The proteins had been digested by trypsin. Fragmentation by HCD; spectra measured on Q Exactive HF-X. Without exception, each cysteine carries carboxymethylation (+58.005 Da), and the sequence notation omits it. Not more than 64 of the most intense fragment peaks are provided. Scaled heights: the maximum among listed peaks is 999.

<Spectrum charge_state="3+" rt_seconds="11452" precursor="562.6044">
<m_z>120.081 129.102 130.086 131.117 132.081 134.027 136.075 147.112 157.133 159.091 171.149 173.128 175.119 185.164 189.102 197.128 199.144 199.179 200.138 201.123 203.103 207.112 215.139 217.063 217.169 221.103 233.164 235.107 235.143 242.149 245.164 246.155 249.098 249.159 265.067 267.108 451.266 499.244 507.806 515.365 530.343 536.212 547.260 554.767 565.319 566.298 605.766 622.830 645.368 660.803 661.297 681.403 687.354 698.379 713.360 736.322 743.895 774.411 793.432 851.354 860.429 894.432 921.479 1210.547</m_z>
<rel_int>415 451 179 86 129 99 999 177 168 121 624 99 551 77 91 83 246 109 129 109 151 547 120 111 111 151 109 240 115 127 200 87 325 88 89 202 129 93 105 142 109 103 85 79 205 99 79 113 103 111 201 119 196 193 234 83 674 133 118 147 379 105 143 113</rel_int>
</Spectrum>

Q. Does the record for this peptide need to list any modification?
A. No, there is none to report.

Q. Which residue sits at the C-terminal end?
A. R, arginine.

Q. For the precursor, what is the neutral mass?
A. It is 1684.791 Da, since (m/z − 1.00728) × 3 gives that value.

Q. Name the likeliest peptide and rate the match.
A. AYIQCQFEDLNKR
Probability correct: 0.99

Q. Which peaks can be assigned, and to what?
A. y1+ at 175.119; y4+ at 530.343; y5+ at 645.368; y6+ at 774.411; y7+ at 921.479; y9+ at 1210.547; b2+ at 235.107; y10-H2O++ at 660.803; y10-NH3++ at 661.297; a2+ at 207.112; F immonium at 120.081; Y immonium at 136.075

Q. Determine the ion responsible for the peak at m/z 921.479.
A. m/z 921.479 = y7+; the last 7 residues (FEDLNKR), charge 1+.